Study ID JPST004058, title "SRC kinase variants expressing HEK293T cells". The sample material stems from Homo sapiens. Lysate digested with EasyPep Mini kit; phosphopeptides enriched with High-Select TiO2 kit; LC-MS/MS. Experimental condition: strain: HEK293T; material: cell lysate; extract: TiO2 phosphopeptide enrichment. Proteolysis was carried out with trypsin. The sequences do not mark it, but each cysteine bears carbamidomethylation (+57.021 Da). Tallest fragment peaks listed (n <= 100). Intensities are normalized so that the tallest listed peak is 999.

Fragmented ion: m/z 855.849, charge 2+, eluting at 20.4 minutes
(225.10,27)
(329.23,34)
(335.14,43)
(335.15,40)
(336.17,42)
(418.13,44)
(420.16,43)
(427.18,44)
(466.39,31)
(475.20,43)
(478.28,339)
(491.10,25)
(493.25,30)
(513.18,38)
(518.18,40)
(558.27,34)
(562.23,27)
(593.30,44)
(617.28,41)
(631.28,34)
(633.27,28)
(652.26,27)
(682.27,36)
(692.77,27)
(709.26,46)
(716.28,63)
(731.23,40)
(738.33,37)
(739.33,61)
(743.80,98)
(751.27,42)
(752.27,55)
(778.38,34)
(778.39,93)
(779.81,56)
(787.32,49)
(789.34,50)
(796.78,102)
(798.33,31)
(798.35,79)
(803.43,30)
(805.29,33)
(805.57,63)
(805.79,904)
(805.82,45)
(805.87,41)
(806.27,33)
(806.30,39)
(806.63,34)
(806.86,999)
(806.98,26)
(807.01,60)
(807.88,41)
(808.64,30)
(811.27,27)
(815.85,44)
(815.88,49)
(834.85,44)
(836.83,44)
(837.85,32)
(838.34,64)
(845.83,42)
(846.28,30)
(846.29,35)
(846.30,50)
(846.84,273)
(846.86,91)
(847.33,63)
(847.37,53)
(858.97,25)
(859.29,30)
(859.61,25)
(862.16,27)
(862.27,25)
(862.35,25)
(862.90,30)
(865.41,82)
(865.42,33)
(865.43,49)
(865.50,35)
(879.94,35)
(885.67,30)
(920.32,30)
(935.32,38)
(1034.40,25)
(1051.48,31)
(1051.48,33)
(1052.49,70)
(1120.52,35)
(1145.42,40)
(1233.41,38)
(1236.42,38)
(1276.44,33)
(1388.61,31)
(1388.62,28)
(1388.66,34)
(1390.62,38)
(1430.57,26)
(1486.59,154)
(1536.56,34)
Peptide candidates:
  HSGPNS[Phospho]ADSANDGFVR: 98%
Modifications: phosphorylation on S6; Molecular formula: C66H100N23O29P; Theoretical neutral mass: 1709.6795 Da; Intensity explained: 39%; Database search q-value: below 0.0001; Protein's organism: Homo sapiens; Observed mass: 1709.683 Da
Labelled peaks: 478.28: y4, 593.30: y5, 778.39: y7, 865.41: y8, 1051.48: y10, 1486.59: y14, 743.80: y14²⁺, 787.32: y15²⁺, 225.10: b2, 846.28: b8, 1233.41: b12, 1536.56: b15, 1120.52: y11-H3PO4, 1388.62: y14-H3PO4, 738.33: y15-H3PO4²⁺, 475.20: b5-H2O, 562.23: b6-H3PO4, 633.27: b7-H3PO4, 806.86: precursor-H3PO4²⁺, 846.84: precursor-H2O²⁺, 847.33: precursor-NH3²⁺